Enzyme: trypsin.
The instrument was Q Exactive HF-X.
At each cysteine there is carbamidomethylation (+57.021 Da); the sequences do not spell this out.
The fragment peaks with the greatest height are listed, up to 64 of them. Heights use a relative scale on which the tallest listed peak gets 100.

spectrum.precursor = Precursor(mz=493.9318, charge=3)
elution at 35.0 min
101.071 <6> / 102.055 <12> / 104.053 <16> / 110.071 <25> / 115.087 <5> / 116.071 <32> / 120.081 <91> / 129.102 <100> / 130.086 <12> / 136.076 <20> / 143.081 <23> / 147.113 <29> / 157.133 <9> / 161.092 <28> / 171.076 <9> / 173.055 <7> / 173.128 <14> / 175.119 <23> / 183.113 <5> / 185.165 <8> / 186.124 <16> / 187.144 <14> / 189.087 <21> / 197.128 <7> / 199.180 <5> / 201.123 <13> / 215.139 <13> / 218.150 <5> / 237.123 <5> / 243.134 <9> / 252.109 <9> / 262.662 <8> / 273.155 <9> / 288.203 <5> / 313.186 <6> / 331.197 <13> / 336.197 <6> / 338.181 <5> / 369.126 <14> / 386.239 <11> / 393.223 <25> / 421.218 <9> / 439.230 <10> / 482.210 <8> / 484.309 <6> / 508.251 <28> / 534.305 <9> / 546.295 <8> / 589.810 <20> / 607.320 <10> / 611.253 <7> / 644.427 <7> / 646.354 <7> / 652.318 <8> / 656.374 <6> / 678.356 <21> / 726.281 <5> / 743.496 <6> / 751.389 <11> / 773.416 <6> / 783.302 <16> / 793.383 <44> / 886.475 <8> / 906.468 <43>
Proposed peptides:
  STLSGKLDAVDFAR - 0.99
Monoisotopic mass: 1478.7729 Da; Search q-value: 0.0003
Ion assignments: 120.081 is immonium F | 793.383 is y7 | 906.468 is y8 | 508.251 is y4 | 161.092 is a2 | 393.223 is y3 | 175.119 is y1 | 189.087 is b2 | 678.356 is y6 | 589.810 is y11++ | 386.239 is LSGK internal | 607.320 is y5 | 171.076 is b2-H2O | 273.155 is SGK internal | 546.295 is y10++ | 646.354 is y12++